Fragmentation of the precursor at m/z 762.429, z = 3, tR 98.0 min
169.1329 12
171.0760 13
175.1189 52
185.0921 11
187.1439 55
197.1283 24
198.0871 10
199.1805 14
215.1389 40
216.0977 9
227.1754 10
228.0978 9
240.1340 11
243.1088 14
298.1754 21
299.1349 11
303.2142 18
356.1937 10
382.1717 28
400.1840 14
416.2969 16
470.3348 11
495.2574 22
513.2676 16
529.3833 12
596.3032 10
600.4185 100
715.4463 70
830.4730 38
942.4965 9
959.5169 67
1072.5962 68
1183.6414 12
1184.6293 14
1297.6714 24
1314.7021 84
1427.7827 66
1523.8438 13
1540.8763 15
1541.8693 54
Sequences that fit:
  LTSGATTILLNQLEDDALIKR (99%)
Mods: none; Explained intensity: 78%; Cleavages seen: 13 of 20; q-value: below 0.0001; Source protein: HTH-type transcriptional regulator SarZ (BG04_3208, A0A0B6AL22); Residues: 66-86; Taxon: Priestia megaterium; Neutral mass: 2284.265 Da; Order not fixed by the main ion series: L1-T2, S3-I8, N11-Q12
Matched peaks:
169.1329 12 ?
171.0760 13 ?
175.1189 52 y1+
185.0921 11 ?
187.1439 55 a2+
197.1283 24 b2-H2O+
198.0871 10 int. SGA-H2O
199.1805 14 int. IL-CO
215.1389 40 b2+
216.0977 9 int. SGA
227.1754 10 int. IL
228.0978 9 ?
240.1340 11 ?
243.1088 14 int. NQ
298.1754 21 ?
299.1349 11 ?
303.2142 18 y2+
356.1937 10 int. LNQ
382.1717 28 ?
400.1840 14 ?
416.2969 16 y3+
470.3348 11 ?
495.2574 22 ?
513.2676 16 b6-H2O+
529.3833 12 y4+
596.3032 10 ?
600.4185 100 y5+
715.4463 70 y6+
830.4730 38 y7+
942.4965 9 y8-NH3+
959.5169 67 y8+
1072.5962 68 y9+
1183.6414 12 y10-NH3+
1184.6293 14 ?
1297.6714 24 y11-NH3+
1314.7021 84 y11+
1427.7827 66 y12+
1523.8438 13 y13-NH3+
1540.8763 15 y13+
1541.8693 54 ?

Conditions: Sample species: Priestia megaterium NBRC 15308 = ATCC 14581. Recorded for this sample: strain: NBRC 15308 (ATCC 14581). The protease used was trypsin. Instrument = Q Exactive.